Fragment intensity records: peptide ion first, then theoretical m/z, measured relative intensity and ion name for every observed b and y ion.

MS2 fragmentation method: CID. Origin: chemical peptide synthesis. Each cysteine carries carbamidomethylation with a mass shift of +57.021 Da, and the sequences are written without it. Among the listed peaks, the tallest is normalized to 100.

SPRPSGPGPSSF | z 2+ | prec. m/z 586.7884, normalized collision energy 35
166.086,1 "y1"
185.092,3 "b2"
253.118,18 "y2"
340.150,2 "y3"
340.180,2 "b7++"
341.193,43 "b3"
368.690,2 "b8++"
417.217,26 "b9++"
437.203,37 "y4"
438.246,10 "b4"
460.733,25 "b10++"
494.225,4 "y5"
494.746,7 "y10++"
504.249,100 "b11++"
525.278,37 "b5"
543.272,8 "y11++"
582.299,5 "b6"
591.277,2 "y6"
648.299,31 "y7"
679.352,5 "b7"
735.331,1 "y8"
736.374,57 "b8"
832.384,50 "y9"
833.426,15 "b9"
920.458,29 "b10"
988.485,5 "y10"
1007.490,6 "b11"
1085.537,1 "y11"

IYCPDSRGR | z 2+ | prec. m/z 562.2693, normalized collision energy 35
175.119,3 "y1"
232.140,7 "y2"
238.140,19 "y4++"
277.155,18 "b2"
295.654,4 "y5++"
344.180,15 "y6++"
388.242,2 "y3"
424.196,64 "y7++"
437.185,53 "b3"
475.213,100 "b8++"
475.274,100 "y4"
505.727,41 "y8++"
534.238,5 "b4"
590.300,2 "y5"
649.265,16 "b5"
687.353,29 "y6"
736.297,1 "b6"
847.384,12 "y7"
892.398,5 "b7"
949.420,6 "b8"
1010.447,1 "y8"

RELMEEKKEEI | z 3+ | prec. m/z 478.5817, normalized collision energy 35
200.121,1 "b3++"
261.145,4 "y2"
265.641,1 "b4++"
286.151,7 "b2"
323.692,16 "y5++"
330.163,2 "b5++"
388.213,54 "y6++"
390.187,4 "y3"
399.235,80 "b3"
452.735,7 "y7++"
458.731,11 "b7++"
518.255,17 "y8++"
518.282,17 "y4"
522.779,17 "b8++"
530.276,57 "b4"
574.797,6 "y9++"
587.300,38 "b9++"
639.318,2 "y10++"
646.377,15 "y5"
651.822,63 "b10++"
659.318,100 "b5"
775.420,9 "y6"
788.361,22 "b6"
904.462,5 "y7"
916.456,8 "b7"
1035.503,1 "y8"
1044.551,1 "b8"
1148.587,1 "y9"

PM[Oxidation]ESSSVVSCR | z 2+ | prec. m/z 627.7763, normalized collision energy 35
175.119,1 "y1"
245.095,27 "b2"
335.150,6 "y2"
374.138,26 "b3"
422.182,55 "y3"
461.170,13 "b4"
521.250,51 "y4"
548.202,5 "b5"
579.250,14 "y10++"
620.318,18 "y5"
635.234,1 "b6"
707.350,31 "y6"
734.303,6 "b7"
794.383,38 "y7"
833.371,11 "b8"
881.415,57 "y8"
920.403,1 "b9"
1010.457,100 "y9"
1080.434,1 "b10"
1157.493,9 "y10"

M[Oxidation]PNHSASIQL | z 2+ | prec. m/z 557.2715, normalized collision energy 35
245.095,1 "b2"
260.160,13 "y2"
292.118,1 "b5++"
327.637,1 "b6++"
359.138,1 "b3"
371.153,1 "b7++"
373.245,2 "y3"
427.695,11 "b8++"
435.227,2 "y8++"
460.277,6 "y4"
483.754,9 "y9++"
491.724,100 "b9++"
496.197,1 "b4"
531.314,1 "y5"
583.229,1 "b5"
618.346,1 "y6"
654.266,6 "b6"
741.298,7 "b7"
755.405,1 "y7"
854.383,36 "b8"
869.448,1 "y8"
966.500,1 "y9"
982.441,3 "b9"

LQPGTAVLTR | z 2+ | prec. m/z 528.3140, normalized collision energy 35
175.119,1 "y1"
242.150,31 "b2"
276.167,2 "y2"
280.182,1 "y5++"
339.203,1 "b3"
359.216,1 "y7++"
389.251,1 "y3"
396.224,1 "b4"
407.743,29 "y8++"
471.772,1 "y9++"
488.319,1 "y4"
497.272,2 "b5"
559.356,1 "y5"
568.309,1 "b6"
660.404,1 "y6"
667.377,1 "b7"
717.425,1 "y7"
780.461,2 "b8"
814.478,100 "y8"
881.509,1 "b9"
942.537,1 "y9"